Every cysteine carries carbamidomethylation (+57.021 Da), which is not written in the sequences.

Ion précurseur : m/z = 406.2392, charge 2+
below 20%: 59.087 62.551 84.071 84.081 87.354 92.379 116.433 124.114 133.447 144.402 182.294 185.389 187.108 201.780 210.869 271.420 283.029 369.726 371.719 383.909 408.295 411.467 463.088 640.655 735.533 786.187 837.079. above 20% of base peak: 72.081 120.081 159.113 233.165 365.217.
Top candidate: SVFLFAK
Assignment confidence: likely
Precursor neutral mass: 810.464 Da
Fragment matches: 159.113 (a(2)), 120.081 (immonium F), 72.081 (immonium V), 365.217 (y(3)), 84.081 (immonium K-NH3), 187.108 (b(2))

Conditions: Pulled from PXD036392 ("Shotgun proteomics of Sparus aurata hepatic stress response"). The sample analysed here came from Sparus aurata. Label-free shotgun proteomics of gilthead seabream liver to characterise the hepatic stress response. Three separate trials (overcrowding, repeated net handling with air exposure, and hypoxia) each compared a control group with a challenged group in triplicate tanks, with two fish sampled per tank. Cleavage enzyme: trypsin. What were the spectra measured on? Q Exactive.